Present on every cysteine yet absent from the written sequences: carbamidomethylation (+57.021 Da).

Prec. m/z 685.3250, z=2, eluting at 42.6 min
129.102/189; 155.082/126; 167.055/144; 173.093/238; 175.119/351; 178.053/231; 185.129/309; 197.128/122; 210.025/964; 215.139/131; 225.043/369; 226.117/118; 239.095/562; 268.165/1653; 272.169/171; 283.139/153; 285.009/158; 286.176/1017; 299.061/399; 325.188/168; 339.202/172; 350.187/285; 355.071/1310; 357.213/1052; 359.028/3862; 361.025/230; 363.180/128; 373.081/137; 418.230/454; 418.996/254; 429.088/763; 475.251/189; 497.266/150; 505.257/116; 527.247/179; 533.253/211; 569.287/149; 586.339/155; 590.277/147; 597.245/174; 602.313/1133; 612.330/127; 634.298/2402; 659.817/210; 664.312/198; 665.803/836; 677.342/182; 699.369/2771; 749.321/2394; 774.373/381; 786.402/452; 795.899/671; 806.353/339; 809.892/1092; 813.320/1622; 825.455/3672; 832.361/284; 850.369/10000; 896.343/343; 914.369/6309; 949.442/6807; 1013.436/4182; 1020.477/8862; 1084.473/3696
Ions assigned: 155.08 [b2-18]; 173.09 [b2]; 175.12 [y1]; 268.17 [b3-18]; 286.18 [b3]; 339.20 [b4-18]; 357.21 [b4]; 363.18 [y3]; 533.25 [y5-64]; 590.28 [y11-18^2]; 597.25 [y5]; 634.30 [y6-64]; 749.32 [y7-64]; 813.32 [y7]; 850.37 [y8-64]; 914.37 [y8]; 949.44 [y9-64]; 1013.44 [y9]; 1020.48 [y10-64]; 1084.47 [y10]
Call: ATIAVTDTSM[Oxidation]GMR
Conf.: 0.95
PTMs: oxidation on M10 | Theoretical neutral mass: 1368.6377 Da | Mass error: -1.7 ppm | Matched intensity: 67% | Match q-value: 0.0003 | Source protein: Chitin-binding type-2 domain-containing protein (CHLRE_08g363100v5, A0A2K3DGN6) | Measured neutral mass: 1368.635 Da

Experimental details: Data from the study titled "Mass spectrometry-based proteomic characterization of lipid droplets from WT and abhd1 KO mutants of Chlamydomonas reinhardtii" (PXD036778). This sample is of Chlamydomonas reinhardtii origin. Conditions of this sample: material: isolated lipid droplets; treatment: nitrogen starvation; genotype: abhd1-1 knockout. The peptides result from digestion with trypsin. Acquired on Q Exactive HF.